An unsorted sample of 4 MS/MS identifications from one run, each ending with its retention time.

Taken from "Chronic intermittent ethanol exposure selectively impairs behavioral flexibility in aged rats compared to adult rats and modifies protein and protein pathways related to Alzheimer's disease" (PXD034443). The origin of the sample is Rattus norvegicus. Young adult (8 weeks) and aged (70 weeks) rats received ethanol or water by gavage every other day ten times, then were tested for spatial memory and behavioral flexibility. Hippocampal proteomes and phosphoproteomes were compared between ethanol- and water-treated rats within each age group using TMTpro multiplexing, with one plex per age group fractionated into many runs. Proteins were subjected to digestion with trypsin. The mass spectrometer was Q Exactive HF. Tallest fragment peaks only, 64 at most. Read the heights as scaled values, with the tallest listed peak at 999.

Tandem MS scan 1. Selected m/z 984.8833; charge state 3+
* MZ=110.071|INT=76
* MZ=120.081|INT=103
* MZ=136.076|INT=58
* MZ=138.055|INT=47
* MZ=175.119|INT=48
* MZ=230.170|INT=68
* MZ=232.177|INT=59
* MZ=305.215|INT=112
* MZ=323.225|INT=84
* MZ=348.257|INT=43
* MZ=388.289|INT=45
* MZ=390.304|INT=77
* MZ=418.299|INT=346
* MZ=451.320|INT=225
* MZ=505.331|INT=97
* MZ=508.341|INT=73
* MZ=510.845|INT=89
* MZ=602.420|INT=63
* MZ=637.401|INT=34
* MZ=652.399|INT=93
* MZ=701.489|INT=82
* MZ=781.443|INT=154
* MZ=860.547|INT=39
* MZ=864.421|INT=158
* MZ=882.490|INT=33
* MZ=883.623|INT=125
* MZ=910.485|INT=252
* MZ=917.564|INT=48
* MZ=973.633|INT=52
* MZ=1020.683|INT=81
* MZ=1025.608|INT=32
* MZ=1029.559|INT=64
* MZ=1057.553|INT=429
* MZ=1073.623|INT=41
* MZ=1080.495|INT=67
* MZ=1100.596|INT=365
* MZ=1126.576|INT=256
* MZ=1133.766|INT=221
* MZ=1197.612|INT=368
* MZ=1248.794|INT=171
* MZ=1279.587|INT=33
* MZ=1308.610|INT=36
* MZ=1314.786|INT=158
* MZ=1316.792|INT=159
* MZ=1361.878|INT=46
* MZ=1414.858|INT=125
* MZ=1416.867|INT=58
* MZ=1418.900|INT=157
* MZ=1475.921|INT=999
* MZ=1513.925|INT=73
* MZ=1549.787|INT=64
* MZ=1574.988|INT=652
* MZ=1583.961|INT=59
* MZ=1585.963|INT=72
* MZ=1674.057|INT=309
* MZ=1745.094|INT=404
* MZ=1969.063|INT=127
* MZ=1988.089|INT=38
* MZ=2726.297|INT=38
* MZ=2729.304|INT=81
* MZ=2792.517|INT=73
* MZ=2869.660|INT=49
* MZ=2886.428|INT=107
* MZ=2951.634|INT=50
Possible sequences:
  [TMTpro]-ISFEEFC[Trioxidation]AVVGGLDIHK[TMTpro]K[TMTpro] (90%)
Labelled peaks:
110.071: Imm-H
120.081: Imm-F
305.215: cleaved tag
390.304: a1
418.299: b1
451.320: y1
505.331: b2
510.845: y3 2+
652.399: b3
781.443: b4
882.490: a5
883.623: y2
910.485: b5
1020.683: y3
1029.559: a6
1057.553: b6
1133.766: y4
1248.794: y5
1279.587: b8
1361.878: y6
1418.900: y7
1475.921: y8
1574.988: y9
1674.057: y10
1745.094: y11
RT: 91.6 min

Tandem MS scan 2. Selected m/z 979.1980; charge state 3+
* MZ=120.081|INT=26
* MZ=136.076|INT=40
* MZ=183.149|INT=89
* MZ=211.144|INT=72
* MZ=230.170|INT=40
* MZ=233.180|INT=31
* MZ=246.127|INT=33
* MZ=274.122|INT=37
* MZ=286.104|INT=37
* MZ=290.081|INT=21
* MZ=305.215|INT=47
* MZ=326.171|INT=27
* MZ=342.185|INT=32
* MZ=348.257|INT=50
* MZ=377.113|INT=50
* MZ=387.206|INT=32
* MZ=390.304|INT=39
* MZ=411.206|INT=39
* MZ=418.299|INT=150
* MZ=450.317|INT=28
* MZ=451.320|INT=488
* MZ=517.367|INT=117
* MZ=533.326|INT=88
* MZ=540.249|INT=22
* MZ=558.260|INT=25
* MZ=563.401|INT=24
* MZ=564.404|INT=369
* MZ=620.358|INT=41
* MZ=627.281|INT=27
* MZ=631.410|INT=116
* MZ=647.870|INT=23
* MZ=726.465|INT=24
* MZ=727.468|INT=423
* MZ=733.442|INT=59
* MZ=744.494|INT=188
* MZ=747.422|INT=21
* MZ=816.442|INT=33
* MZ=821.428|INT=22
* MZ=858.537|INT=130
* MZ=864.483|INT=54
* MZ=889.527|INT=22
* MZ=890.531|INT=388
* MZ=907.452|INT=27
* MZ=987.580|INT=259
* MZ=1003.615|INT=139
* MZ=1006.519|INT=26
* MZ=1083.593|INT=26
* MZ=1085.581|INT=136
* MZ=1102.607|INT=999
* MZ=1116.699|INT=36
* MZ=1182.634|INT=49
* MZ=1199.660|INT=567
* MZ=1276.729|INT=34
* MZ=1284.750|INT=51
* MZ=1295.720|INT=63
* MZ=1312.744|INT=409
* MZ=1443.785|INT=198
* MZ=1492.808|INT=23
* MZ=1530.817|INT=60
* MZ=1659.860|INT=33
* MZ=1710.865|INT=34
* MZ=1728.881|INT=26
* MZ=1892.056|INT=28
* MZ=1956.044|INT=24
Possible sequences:
  [TMTpro]-LVNLNEDPLMSEC[Carbamidomethyl]LLYYIK[TMTpro] (99%)
Labelled peaks:
136.076: Imm-Y
183.149: int PL-CO
211.144: int PL
246.127: int C[Carbamidomethyl]L-CO
274.122: int C[Carbamidomethyl]L
290.081: int EC[Carbamidomethyl]
305.215: cleaved tag
326.171: int DPL
342.185: int PLM
377.113: int SEC[Carbamidomethyl]
387.206: int C[Carbamidomethyl]LL
390.304: a1
418.299: b1
451.320: y1
517.367: b2
558.260: int PLMSE
564.404: y2
631.410: b3
727.468: y3
744.494: b4
858.537: b5
890.531: y4
987.580: b6
1003.615: y5
1085.581: b7-NH3
1102.607: b7
1116.699: y6
1182.634: b8-NH3
1199.660: b8
1276.729: y7
1284.750: a9
1295.720: b9-NH3
1312.744: b9
1443.785: b10
1492.808: y9
1530.817: b11
1659.860: b12
RT: 104.2 min

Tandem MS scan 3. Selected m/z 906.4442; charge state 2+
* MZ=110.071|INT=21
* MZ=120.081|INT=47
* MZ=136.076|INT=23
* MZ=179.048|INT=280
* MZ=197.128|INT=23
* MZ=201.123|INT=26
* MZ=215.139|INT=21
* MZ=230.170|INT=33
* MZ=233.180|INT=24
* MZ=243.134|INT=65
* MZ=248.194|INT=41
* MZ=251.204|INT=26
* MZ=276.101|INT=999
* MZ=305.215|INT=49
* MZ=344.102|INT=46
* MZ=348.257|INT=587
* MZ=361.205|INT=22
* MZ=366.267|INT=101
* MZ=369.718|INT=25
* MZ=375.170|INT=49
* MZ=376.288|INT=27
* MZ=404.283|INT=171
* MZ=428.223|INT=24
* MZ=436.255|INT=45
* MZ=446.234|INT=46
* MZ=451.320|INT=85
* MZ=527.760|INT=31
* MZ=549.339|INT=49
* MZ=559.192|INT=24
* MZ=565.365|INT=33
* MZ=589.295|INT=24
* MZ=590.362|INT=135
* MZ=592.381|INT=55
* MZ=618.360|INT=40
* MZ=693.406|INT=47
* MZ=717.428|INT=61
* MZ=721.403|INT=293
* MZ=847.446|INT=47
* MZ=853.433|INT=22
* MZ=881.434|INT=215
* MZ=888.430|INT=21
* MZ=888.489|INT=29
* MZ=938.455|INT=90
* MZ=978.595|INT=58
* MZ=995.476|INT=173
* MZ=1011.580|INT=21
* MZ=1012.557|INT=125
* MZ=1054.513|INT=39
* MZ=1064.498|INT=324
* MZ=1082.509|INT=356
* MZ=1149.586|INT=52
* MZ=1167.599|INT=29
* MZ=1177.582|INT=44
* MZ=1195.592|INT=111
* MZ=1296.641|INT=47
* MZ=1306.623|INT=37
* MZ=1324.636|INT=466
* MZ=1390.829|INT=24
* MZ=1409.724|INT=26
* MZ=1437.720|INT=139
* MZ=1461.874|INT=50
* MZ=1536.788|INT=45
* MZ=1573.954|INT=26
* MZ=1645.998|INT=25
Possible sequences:
  [TMTpro]-VWMC[Carbamidomethyl]GGSLEIVPC[Carbamidomethyl] (99%)
Labelled peaks:
179.048: y1
197.128: int VP
201.123: int SL
215.139: int LE-CO
243.134: int LE
276.101: y2
305.215: cleaved tag
375.170: y3
376.288: a1
404.283: b1
590.362: b2
693.406: a3
721.403: b3
853.433: a4
881.434: b4
938.455: b5
995.476: b6
1054.513: a7
1064.498: b7-H2O
1082.509: b7
1167.599: a8
1177.582: b8-H2O
1195.592: b8
1296.641: a9
1306.623: b9-H2O
1324.636: b9
1409.724: a10
1437.720: b10
1536.788: b11
RT: 100.4 min

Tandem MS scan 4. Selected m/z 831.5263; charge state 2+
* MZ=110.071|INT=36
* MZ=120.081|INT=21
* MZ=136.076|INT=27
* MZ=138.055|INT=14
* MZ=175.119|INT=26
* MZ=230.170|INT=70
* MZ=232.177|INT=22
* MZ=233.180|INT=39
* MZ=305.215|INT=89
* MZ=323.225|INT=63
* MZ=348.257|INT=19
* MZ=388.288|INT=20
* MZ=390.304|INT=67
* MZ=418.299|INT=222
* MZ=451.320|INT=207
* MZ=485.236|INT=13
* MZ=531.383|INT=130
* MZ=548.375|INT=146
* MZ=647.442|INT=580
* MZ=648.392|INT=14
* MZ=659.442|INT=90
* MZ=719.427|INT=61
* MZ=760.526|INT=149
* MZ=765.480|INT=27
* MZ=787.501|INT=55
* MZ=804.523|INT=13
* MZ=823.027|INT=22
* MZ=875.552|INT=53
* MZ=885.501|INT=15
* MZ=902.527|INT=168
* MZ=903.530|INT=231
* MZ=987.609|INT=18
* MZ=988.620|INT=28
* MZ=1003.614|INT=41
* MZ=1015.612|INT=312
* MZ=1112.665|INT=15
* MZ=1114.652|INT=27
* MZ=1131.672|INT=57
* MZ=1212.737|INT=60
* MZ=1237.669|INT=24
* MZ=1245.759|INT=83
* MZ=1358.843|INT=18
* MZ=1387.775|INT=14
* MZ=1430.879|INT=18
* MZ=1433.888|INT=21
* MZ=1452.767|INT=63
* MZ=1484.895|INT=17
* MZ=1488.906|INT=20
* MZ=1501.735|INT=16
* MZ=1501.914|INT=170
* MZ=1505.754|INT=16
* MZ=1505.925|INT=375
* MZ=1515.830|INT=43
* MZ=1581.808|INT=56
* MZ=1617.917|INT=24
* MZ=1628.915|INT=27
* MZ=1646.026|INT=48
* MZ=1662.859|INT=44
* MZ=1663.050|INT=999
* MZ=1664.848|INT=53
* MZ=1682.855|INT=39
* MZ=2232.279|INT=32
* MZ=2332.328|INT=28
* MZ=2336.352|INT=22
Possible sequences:
  [TMTpro]-IIQQDIPVK[TMTpro] (99%)
Labelled peaks:
305.215: cleaved tag
390.304: a1
418.299: b1
451.320: y1
485.236: int IQQD
531.383: b2
647.442: y3
659.442: b3
760.526: y4
787.501: b4
875.552: y5
885.501: b5-NH3
902.527: b5
1003.614: y6
1015.612: b6
1112.665: b7
1114.652: y7-NH3
1131.672: y7
RT: 68.2 min